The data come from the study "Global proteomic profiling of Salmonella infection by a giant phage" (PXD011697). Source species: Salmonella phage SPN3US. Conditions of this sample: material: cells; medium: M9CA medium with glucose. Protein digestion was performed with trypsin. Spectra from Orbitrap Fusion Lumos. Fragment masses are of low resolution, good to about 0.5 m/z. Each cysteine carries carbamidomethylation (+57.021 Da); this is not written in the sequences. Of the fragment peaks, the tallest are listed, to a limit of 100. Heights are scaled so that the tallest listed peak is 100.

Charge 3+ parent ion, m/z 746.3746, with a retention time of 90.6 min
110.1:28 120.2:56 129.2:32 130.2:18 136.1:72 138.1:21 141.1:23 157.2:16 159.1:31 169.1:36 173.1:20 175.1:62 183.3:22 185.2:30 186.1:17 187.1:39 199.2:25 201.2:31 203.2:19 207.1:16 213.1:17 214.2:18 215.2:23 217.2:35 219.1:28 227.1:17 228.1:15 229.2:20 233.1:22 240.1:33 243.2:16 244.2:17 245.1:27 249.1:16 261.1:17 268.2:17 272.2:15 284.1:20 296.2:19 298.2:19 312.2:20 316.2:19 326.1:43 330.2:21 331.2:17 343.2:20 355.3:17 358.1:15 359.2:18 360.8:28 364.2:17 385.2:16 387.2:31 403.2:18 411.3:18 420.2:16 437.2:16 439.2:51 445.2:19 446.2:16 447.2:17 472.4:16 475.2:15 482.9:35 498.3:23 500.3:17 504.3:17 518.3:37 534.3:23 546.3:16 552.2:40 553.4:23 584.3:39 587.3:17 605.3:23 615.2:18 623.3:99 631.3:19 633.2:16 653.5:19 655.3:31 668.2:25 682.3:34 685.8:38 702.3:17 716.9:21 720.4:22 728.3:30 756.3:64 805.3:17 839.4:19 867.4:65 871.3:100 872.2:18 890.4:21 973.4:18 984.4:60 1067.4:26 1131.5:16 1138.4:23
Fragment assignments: 175.1 -> y(1), 437.2 -> y(3), 584.3 -> y(4), 655.3 -> y(5), 756.3 -> y(6), 871.3 -> y(7), 984.4 -> y(8), 1131.5 -> y(9), 685.8 -> y(12)++, 326.1 -> b(3), 439.2 -> b(4), 552.2 -> b(5), 623.3 -> b(6), 312.2 -> b(6)++, 720.4 -> b(7), 360.8 -> b(7)++, 867.4 -> b(8), 482.9 -> b(9)++, 518.3 -> b(10)++, 420.2 -> y(3)-NH3, 534.3 -> b(5)-H2O, 605.3 -> b(6)-H2O, 298.2 -> a(3), 839.4 -> a(8), 110.1 -> imm(H), 120.2 -> imm(F), 872.2 -> y(7) isotope
Proposed peptide: TSHLLAPFPAAM[Oxidation]IDTAFFDR
How sure: confident
Other contenders: nothing close
PTMs: oxidation on M12
Elemental formula: C103H153N25O29S
Monoisotopic mass: 2236.0987 Da
Precursor mass error: +1.5 ppm
Explained intensity: 40%
Backbone bonds with an ion: 16 of 19
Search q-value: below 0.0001
Neutral mass: 2236.102 Da